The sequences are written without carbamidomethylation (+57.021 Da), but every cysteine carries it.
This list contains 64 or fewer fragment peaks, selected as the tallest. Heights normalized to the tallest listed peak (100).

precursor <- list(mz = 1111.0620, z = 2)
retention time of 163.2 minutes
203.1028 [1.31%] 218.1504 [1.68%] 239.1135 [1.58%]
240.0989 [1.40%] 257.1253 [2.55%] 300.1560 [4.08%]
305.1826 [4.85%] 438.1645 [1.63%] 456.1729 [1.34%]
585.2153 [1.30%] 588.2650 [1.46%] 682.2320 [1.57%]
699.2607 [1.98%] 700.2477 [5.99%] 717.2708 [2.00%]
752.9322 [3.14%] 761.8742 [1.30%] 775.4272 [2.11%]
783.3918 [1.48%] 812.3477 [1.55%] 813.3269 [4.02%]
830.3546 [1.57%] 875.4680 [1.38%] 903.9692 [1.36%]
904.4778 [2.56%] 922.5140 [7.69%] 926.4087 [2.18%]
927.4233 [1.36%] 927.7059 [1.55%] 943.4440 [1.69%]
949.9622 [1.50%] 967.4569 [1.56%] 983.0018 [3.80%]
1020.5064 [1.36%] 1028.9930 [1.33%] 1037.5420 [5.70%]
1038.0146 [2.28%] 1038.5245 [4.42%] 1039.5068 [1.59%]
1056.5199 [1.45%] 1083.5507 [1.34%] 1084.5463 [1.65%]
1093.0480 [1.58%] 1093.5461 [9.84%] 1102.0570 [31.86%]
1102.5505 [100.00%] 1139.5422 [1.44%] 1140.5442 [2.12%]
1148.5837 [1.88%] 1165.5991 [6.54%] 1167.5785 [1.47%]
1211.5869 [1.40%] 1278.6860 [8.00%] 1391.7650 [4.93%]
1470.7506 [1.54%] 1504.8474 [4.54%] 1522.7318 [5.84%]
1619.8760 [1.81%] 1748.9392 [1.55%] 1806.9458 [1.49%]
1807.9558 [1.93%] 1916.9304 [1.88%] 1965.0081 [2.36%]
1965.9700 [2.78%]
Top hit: QQSEEDLLLQDFSRNLSAK
Est. probability: 99%
Mods: none
Precursor mass error: +3.2 ppm
Cleavages seen: 12 of 18
Source protein: Translocon-associated protein subunit gamma (Ssr3, Q9DCF9)
Organism: Mus musculus
Precursor neutral mass: 2220.109 Da
Order taken from the database: S3-E4, F12-L16
Fragment assignments:
| m/z | ion |
|---|---|
| 218.1504 | y2 |
| 239.1135 | b2-H2O |
| 240.0989 | b2-NH3 |
| 257.1253 | b2 |
| 305.1826 | y3 |
| 456.1729 | b4-NH3 |
| 585.2153 | b5-NH3 |
| 699.2607 | b6-H2O |
| 700.2477 | b6-NH3 |
| 717.2708 | b6 |
| 752.9322 | y13²⁺ |
| 812.3477 | b7-H2O |
| 813.3269 | b7-NH3 |
| 830.3546 | b7 |
| 922.5140 | y8 |
| 926.4087 | b8-NH3 |
| 943.4440 | b8 |
| 949.9622 | b16-H2O²⁺ |
| 983.0018 | y17²⁺ |
| 1020.5064 | y9-NH3 |
| 1028.9930 | b18-H2O²⁺ |
| 1037.5420 | y9 |
| 1038.0146 | b18²⁺ |
| 1038.5245 | b9-H2O |
| 1039.5068 | b9-NH3 |
| 1056.5199 | b9 |
| 1102.0570 | p-H2O²⁺ |
| 1102.5505 | p-NH3²⁺ |
| 1148.5837 | y10-NH3 |
| 1165.5991 | y10 |
| 1278.6860 | y11 |
| 1391.7650 | y12 |
| 1504.8474 | y13 |
| 1619.8760 | y14 |
| 1748.9392 | y15 |
| 1916.9304 | b16 |
| 1965.0081 | y17 |

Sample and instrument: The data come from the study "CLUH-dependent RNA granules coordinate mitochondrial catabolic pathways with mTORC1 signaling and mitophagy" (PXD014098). The sample is from Mus musculus. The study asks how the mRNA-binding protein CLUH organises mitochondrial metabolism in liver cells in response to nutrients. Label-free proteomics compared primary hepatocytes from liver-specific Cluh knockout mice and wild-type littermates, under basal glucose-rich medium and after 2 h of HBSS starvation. Experimental condition: material: primary hepatocytes; genotype: liver-specific Cluh knockout. For digestion, trypsin was used. Spectra were recorded on Q Exactive using HCD fragmentation.